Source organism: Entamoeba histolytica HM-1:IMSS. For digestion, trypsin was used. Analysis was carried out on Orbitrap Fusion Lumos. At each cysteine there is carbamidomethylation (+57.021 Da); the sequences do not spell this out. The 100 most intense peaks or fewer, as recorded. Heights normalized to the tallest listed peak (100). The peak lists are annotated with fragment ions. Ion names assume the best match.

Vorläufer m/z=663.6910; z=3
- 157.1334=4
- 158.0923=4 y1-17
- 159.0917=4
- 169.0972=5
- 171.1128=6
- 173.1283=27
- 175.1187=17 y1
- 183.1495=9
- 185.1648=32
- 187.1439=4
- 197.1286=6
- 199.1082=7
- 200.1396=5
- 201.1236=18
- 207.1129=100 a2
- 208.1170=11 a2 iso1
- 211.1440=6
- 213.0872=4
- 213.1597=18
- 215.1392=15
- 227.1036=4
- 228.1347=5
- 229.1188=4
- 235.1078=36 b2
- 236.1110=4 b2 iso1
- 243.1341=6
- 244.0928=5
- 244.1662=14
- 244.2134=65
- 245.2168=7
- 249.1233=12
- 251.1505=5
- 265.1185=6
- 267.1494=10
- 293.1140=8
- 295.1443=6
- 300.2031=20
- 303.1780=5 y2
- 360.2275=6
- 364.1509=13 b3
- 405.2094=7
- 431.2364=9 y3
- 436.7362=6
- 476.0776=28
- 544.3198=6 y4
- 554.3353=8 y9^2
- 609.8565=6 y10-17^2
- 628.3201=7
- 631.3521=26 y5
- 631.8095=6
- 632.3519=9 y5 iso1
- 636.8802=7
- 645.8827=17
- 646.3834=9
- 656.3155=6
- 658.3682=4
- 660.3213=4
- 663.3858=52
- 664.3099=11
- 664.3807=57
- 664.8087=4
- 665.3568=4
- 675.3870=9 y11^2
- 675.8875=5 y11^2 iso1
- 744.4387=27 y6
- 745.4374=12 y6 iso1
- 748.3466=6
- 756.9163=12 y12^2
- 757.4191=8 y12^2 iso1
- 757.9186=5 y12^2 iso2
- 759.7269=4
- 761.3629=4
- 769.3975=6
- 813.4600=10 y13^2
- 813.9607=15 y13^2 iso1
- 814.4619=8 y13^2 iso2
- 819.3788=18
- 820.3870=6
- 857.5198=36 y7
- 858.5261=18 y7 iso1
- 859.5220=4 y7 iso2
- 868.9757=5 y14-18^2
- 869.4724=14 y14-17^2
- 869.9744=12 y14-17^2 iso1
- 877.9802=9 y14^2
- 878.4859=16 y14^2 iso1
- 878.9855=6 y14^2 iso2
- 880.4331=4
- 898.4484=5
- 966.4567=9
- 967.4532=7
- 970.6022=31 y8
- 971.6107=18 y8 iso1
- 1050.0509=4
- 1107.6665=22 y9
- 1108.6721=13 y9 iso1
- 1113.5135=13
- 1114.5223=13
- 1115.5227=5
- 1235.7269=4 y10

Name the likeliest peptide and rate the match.
1. AYELYNQHLLLSLQQR - 0.99

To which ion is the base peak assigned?
It is a2 at m/z 207.1129: the first 2 residues (AY), charge 1+, minus CO.